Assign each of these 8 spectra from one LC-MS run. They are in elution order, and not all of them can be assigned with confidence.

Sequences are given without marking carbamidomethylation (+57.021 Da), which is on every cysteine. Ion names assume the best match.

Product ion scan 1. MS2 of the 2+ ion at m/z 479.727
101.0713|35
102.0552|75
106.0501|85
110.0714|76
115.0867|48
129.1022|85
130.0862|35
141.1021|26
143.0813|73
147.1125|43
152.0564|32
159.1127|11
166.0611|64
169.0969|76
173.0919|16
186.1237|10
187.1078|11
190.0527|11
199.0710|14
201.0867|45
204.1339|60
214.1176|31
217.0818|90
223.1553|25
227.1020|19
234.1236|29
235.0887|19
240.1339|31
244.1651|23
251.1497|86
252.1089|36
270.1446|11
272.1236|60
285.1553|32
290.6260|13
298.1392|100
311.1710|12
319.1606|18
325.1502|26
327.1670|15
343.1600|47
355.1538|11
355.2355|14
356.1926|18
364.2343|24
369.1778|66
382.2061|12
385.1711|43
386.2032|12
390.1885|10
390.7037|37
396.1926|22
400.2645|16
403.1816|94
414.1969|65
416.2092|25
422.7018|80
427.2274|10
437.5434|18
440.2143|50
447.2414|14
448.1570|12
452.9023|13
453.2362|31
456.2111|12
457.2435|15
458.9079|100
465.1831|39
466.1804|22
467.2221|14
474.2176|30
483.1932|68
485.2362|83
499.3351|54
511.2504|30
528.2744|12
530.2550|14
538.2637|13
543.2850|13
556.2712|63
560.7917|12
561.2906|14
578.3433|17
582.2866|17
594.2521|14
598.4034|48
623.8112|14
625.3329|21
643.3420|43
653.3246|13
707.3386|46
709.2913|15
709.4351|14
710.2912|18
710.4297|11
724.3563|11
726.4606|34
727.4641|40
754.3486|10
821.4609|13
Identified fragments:
mz,ion
106.0501,y1 +S
235.0887,y2 +E
403.1816,y4 +PA
474.2176,y5 +A
143.0813,b2 +AA
272.1236,b3 +E
343.1600,b4 +A
414.1969,b5 +A
485.2362,b6 +A
556.2712,b7 +A
653.3246,b8 +P
724.3563,b9 +A
217.0818,y2-H2O
385.1711,y4-H2O
456.2111,y5-H2O
325.1502,b4-H2O
467.2221,b6-H2O
538.2637,b7-H2O
115.0867,a2
386.2032,a5
528.2744,a7
625.3329,a8
214.1176,internal AAA
240.1339,internal AAP
285.1553,internal AAAA
298.1392,internal PAE
311.1710,internal AAAP
369.1778,internal APAE
102.0552,immonium E
Best candidate: AAEAAAAPAES 99%
Molecular formula: C39H63N11O17
Theoretical neutral mass: 957.4403 Da
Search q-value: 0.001
Order not fixed by the main ion series: none

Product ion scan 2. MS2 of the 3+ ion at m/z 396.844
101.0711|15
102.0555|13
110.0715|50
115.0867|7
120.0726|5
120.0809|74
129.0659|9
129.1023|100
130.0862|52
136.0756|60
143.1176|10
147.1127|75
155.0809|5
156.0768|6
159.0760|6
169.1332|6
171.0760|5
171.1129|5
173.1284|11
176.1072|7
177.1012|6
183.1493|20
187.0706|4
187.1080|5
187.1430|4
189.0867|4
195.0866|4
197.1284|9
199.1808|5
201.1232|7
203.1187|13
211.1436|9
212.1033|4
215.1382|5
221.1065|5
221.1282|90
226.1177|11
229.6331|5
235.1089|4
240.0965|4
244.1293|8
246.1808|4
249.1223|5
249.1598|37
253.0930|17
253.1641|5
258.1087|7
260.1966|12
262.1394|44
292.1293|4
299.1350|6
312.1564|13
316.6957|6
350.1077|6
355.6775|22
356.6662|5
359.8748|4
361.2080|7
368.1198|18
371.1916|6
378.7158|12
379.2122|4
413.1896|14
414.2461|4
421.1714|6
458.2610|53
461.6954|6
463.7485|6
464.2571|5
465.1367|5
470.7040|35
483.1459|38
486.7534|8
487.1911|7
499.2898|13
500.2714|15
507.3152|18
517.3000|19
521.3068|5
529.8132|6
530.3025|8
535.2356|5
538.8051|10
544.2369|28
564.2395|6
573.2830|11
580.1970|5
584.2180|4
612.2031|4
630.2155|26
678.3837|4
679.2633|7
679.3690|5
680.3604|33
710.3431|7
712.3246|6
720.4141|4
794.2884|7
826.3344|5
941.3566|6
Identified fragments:
mz,ion
147.1127,y1 +K
262.1394,y2 +D
361.2080,y3 +V
458.2610,y4 +P
229.6331,y4++
573.2830,y5 +D
710.3431,y6 +H
355.6775,y6++
413.1896,y7++ +D
470.7040,y8++ +D
544.2369,y9++ +F
249.1223,b2 +TF
129.1023,y1-H2O
130.0862,y1-NH3
244.1293,y2-H2O
461.6954,y8-H2O++
535.2356,y9-H2O++
221.1282,a2
169.1332,internal PV-CO
197.1284,internal PV
253.0930,internal DH
312.1564,internal DPV
368.1198,internal DDH
483.1459,internal DDHD
110.0715,immonium H
120.0809,immonium F
Best candidate: TFDDHDPVDK 99%
Molecular formula: C51H73N13O20
Theoretical neutral mass: 1187.5095 Da
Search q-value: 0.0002
Order not fixed by the main ion series: none

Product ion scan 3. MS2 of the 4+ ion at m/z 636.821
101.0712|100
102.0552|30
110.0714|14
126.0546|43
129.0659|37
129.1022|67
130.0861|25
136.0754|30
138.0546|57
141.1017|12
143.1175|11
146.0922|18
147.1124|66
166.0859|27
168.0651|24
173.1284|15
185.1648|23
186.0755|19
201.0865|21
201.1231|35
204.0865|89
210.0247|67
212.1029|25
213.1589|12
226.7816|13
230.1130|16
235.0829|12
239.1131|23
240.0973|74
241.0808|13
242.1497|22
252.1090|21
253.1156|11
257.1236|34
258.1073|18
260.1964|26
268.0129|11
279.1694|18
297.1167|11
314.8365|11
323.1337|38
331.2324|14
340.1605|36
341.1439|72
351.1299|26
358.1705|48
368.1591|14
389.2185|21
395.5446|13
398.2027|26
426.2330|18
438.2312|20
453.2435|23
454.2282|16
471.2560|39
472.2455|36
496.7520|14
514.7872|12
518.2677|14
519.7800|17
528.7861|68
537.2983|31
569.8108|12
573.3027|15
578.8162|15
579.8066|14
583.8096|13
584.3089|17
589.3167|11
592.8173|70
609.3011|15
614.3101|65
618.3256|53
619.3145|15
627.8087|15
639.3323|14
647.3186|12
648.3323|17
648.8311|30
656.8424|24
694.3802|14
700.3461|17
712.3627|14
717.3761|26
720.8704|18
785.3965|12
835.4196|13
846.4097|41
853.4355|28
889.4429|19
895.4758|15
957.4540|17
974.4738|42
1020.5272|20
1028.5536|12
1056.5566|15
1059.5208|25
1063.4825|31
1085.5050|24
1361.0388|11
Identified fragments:
mz,ion
147.1124,y1 +K
260.1964,y2 +L
331.2324,y3 +A
589.3167,y5 +EE
717.3761,y6 +Q
846.4097,y7 +E
974.4738,y8 +Q
472.2455,b8++
1056.5566,b9 +L
528.7861,b9++
592.8173,b10++ +Q
395.5446,b10+++
656.8424,b11++ +Q
438.2312,b11+++
720.8704,b12++ +Q
785.3965,b13++ +Q(deam)
129.1022,y1-H2O
130.0861,y1-NH3
700.3461,y6-NH3
957.4540,y8-NH3
1085.5050,y9-H2O
519.7800,b9-H2O++
583.8096,b10-H2O++
584.3089,b10-NH3++
648.3323,b11-NH3++
712.3627,b12-NH3++
101.0712,immonium Q
102.0552,immonium E
648.8311,b11-NH3++ 13C
Best candidate: RLKEAEESLQQQQ(deam)QEQEEALK isolated at M+1 60% / RLKEAEESLQQQ(deam)QQEQEEALK isolated at M+1 15% / RLKEAEESLQQQQQEQEEALK isolated at M+2 15%

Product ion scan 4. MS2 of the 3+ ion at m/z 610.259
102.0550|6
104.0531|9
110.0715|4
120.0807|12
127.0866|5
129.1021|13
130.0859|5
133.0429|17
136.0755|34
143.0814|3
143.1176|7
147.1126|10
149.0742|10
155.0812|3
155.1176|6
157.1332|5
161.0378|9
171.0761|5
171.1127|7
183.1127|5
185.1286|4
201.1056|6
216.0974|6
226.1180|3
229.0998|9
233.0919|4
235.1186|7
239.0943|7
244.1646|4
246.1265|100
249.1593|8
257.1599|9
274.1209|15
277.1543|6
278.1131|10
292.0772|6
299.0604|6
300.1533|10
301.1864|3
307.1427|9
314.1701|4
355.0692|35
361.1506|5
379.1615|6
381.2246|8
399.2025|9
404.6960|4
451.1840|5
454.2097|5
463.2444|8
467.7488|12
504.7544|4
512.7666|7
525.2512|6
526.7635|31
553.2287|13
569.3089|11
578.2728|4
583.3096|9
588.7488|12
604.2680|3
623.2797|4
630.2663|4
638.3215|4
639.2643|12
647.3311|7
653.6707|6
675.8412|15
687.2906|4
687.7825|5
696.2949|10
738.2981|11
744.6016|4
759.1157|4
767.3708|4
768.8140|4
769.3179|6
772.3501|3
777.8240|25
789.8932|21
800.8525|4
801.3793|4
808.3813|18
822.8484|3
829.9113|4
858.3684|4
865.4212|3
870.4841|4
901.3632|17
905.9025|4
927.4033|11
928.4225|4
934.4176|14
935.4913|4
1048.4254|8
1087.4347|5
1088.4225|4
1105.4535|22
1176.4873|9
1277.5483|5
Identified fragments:
mz,ion
147.1126,y1 +K
307.1427,y2 +C
463.2444,y3 +R
578.2728,y4 +D
738.2981,y5 +C
901.3632,y6 +Y
451.1840,y6++
1048.4254,y7 +F
1105.4535,y8 +G
553.2287,y8++
1176.4873,y9 +A
588.7488,y9++
1277.5483,y10 +T
639.2643,y10++
696.2949,y11++ +N
777.8240,y12++ +Y
274.1209,b2 +CI
927.4033,b8
129.1021,y1-H2O
130.0859,y1-NH3
1087.4347,y8-H2O
1088.4225,y8-NH3
630.2663,y10-H2O++
687.2906,y11-H2O++
687.7825,y11-NH3++
768.8140,y12-H2O++
769.3179,y12-NH3++
133.0429,a1
246.1265,a2
216.0974,internal NT
249.1593,internal IY-CO
277.1543,internal IY
278.1131,internal YN
361.1506,internal YNT-H2O
379.1615,internal YNT
120.0807,immonium F
136.0755,immonium Y
Best candidate: CIYNTAGFYCDRCK isolated at M+1 99%
Molecular formula: C77H114N22O24S3
Theoretical neutral mass: 1826.7538 Da
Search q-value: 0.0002
Order not fixed by the main ion series: C1-I2

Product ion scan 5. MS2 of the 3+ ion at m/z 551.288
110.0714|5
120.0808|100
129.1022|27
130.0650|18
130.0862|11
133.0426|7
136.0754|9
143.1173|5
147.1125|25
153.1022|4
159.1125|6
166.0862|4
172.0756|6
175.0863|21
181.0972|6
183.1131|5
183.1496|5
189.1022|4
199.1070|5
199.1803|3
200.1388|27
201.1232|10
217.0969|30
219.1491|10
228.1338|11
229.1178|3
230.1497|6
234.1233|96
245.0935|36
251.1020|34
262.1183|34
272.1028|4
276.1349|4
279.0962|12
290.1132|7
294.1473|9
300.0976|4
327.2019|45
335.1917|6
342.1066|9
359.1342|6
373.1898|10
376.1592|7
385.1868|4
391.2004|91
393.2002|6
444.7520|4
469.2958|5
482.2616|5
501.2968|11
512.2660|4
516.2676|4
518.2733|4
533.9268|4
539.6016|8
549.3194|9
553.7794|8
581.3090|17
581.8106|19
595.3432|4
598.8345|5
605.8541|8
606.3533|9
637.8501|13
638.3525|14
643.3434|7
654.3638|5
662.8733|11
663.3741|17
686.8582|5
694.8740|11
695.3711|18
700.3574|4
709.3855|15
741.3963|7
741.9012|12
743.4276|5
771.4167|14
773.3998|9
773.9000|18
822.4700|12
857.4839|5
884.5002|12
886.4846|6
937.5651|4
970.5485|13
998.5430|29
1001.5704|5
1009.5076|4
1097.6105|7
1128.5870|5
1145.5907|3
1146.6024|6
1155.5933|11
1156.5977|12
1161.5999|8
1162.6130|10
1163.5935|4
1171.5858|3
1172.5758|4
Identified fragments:
mz,ion
147.1125,y1 +K
294.1473,y2 +M(ox)
391.2004,y3 +P
444.7520,y7++
1001.5704,y8 +L
501.2968,y8++
1161.5999,y9 +C
581.3090,y9++
637.8501,y10++ +I
694.8740,y11++ +N
262.1183,b2 +NF
376.1592,b3 +N
129.1022,y1-H2O
130.0862,y1-NH3
230.1497,y2-CH4SO
276.1349,y2-H2O
327.2019,y3-CH4SO
373.1898,y3-H2O
469.2958,y8-CH4SO++
1097.6105,y9-CH4SO
605.8541,y10-CH4SO++
662.8733,y11-CH4SO++
245.0935,b2-NH3
359.1342,b3-NH3
234.1233,a2
120.0808,immonium F
133.0426,immonium C(cam)
581.8106,y9++ 13C
606.3533,y10-CH4SO++ 13C
638.3525,y10++ 13C
663.3741,y11-CH4SO++ 13C
695.3711,y11++ 13C
1162.6130,y9 13C
Best candidate: NFNICLERVIPM(ox)K isolated at M+2 98%
Molecular formula: C72H120N20O20S2
Theoretical neutral mass: 1648.8429 Da
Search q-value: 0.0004
Order not fixed by the main ion series: N1-F2, E7-I10

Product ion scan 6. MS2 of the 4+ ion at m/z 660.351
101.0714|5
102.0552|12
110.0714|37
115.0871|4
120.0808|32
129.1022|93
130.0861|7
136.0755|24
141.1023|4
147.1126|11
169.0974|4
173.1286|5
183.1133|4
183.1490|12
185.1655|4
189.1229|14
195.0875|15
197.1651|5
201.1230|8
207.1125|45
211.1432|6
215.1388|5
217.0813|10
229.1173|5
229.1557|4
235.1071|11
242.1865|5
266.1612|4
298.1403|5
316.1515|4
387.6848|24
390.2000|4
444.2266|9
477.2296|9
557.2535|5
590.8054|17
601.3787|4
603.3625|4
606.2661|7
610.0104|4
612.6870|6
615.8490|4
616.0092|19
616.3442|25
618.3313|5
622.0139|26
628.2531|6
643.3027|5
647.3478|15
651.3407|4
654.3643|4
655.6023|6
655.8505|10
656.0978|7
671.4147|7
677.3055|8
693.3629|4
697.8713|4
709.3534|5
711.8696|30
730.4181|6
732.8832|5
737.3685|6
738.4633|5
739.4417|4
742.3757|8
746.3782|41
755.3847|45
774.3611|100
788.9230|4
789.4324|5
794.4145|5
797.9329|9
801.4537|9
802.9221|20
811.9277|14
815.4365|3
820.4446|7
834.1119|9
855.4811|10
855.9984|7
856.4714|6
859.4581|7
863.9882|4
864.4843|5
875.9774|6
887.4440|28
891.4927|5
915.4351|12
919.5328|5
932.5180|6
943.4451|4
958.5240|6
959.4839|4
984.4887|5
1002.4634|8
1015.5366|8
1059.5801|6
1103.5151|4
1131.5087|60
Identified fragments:
mz,ion
147.1126,y1 +K
390.2000,y3 +NE
477.2296,y4 +S
606.2661,y5 +E
677.3055,y6 +A
774.3611,y7 +P
387.6848,y7++
887.4440,y8 +L
444.2266,y8++
1015.5366,y9 +K
834.1119,y23+++
195.0875,b2 +HG
590.8054,b11++
647.3478,b12++ +L
711.8696,b13++ +E
755.3847,b14++ +S
811.9277,b15++ +L
875.9774,b16++ +K
932.5180,b17++ +L
622.0139,b17+++
654.3643,b18+++ +P
129.1022,y1-H2O
130.0861,y1-NH3
746.3782,b14-H2O++
802.9221,b15-H2O++
655.6023,p-H2O++++
655.8505,p-NH3++++
141.1023,internal PA-CO
169.0974,internal PA
173.1286,internal SL-CO
183.1133,internal SL-H2O
183.1490,internal LP-CO
201.1230,internal SL
211.1432,internal LP
217.0813,internal SE
242.1865,internal LK
298.1403,internal PAE
628.2531,internal PAESNE
101.0714,immonium Q
102.0552,immonium E
110.0714,immonium H
656.0978,p-NH3++++ 13C
Best candidate: HGTALQRSLSELESLKLPAESNEK isolated at M+1 99%
Molecular formula: C112H189N33O40
Theoretical neutral mass: 2636.3770 Da
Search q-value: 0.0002
Order not fixed by the main ion series: T3-E11, N22-E23

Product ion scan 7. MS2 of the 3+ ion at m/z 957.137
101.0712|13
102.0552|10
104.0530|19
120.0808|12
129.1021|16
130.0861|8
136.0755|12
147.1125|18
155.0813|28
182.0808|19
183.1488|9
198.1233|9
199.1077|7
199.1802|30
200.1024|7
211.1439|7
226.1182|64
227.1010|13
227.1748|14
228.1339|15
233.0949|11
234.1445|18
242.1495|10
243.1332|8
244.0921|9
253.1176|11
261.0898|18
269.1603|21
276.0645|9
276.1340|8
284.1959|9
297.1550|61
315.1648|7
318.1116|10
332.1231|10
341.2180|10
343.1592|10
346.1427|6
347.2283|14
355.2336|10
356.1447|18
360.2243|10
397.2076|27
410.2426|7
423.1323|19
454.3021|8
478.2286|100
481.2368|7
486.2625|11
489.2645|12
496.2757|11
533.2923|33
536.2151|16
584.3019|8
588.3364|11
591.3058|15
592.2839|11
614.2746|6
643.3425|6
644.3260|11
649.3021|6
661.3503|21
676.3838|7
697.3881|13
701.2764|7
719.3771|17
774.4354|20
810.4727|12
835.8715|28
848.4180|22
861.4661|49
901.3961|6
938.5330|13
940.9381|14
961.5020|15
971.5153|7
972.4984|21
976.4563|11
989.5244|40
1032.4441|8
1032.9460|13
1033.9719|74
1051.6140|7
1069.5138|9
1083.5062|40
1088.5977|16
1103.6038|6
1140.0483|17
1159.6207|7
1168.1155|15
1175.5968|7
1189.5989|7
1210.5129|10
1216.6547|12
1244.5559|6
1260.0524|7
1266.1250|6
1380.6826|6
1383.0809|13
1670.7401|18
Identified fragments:
mz,ion
182.0808,y1 +Y
253.1176,y2 +A
478.2286,y5 +PGA
989.5244,y10
276.0645,b2 +DC
423.1323,b3 +F
536.2151,b4 +I
649.3021,b5 +I
1670.7401,b15
835.8715,b15++
940.9381,b17++ +PI
976.4563,b18++ +A
1033.9719,b19++ +D
1083.5062,b20++ +V
1140.0483,b21++ +I
971.5153,y10-H2O
200.1024,internal GAA
226.1182,internal GAP
228.1339,internal VGA
297.1550,internal PGAA
343.1592,internal DVGA
397.2076,internal PIAD
496.2757,internal PIADV
101.0712,immonium Q
120.0808,immonium F
136.0755,immonium Y
Best candidate: DCFIIYQGHHGDVGAPIADVILPGAAY 99%
Molecular formula: C131H193N33O38S
Theoretical neutral mass: 2868.3905 Da
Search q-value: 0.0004
Order not fixed by the main ion series: D1-C2, Y6-A15, P16-I17, P23-A25

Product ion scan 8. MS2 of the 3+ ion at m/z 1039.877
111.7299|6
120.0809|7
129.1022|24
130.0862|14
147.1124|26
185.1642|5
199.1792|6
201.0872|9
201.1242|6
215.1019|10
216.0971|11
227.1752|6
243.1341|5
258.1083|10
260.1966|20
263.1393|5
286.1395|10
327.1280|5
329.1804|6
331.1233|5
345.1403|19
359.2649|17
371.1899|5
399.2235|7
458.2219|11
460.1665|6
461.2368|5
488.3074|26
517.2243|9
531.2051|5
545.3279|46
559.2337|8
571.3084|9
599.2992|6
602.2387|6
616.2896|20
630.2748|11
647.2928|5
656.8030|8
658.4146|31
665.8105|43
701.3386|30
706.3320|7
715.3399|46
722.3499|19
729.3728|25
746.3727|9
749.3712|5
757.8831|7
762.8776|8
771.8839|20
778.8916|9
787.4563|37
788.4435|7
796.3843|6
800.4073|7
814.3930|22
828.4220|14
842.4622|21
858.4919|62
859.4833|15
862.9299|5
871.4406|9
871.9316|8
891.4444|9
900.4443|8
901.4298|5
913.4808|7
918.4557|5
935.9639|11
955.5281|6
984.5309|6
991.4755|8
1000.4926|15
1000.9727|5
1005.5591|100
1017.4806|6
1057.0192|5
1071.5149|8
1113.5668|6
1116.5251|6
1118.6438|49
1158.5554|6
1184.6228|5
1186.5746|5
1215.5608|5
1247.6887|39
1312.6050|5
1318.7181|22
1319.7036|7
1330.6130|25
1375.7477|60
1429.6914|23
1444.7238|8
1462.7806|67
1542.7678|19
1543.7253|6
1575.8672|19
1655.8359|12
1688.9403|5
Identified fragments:
mz,ion
147.1124,y1 +K
260.1966,y2 +I
359.2649,y3 +V
488.3074,y4 +E
545.3279,y5 +G
658.4146,y6 +L
787.4563,y7 +E
858.4919,y8 +A
1005.5591,y9 +F
1118.6438,y10 +I
1247.6887,y11 +E
1318.7181,y12 +A
1375.7477,y13 +G
1462.7806,y14 +S
1575.8672,y15 +L
788.4435,y15++
1688.9403,y16 +L
215.1019,b2 +VD
559.2337,b5 +SQE
630.2748,b6 +A
814.3930,b8 +AL
1071.5149,b10 +KE
1158.5554,b11 +S
1330.6130,b13 +GD
665.8105,b13++
1429.6914,b14 +V
715.3399,b14++
1542.7678,b15 +L
771.8839,b15++
1655.8359,b16 +L
828.4220,b16++
871.9316,b17++ +S
900.4443,b18++ +G
935.9639,b19++ +A
1000.4926,b20++ +E
1057.0192,b21++ +I
129.1022,y1-H2O
130.0862,y1-NH3
796.3843,b8-H2O
599.2992,b12-H2O++
1312.6050,b13-H2O
656.8030,b13-H2O++
706.3320,b14-H2O++
762.8776,b15-H2O++
862.9299,b17-H2O++
891.4444,b18-H2O++
991.4755,b20-H2O++
199.1792,internal LL-CO
201.0872,internal EA
201.1242,internal LS
216.0971,internal SQ
227.1752,internal LL
243.1341,internal EI
258.1083,internal QE
286.1395,internal GEV
327.1280,internal SQE-H2O
329.1804,internal LSGA
331.1233,internal DSQ
345.1403,internal SQE
371.1899,internal GAEI
399.2235,internal LGEV
460.1665,internal DSQE
461.2368,internal AEIF
120.0809,immonium F
Best candidate: VDSQEAALKESGDVLLSGAEIFAELGEVIK 99%
Molecular formula: C137H225N33O49
Theoretical neutral mass: 3116.6129 Da
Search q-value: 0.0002
Order not fixed by the main ion series: V1-D2, S3-E5, A7-L8, K9-E10, G12-D13

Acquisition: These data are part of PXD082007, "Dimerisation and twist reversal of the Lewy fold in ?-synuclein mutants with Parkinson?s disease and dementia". Species: Homo sapiens. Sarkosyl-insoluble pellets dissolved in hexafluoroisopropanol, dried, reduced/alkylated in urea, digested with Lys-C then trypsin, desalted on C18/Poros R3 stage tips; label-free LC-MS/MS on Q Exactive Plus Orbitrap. Experimental condition: material: brain; extract: sarkosyl-insoluble fraction; method: label-free LC-MS/MS, Q Exactive Plus. The enzyme used for digestion was trypsin. Fragmentation technique: HCD.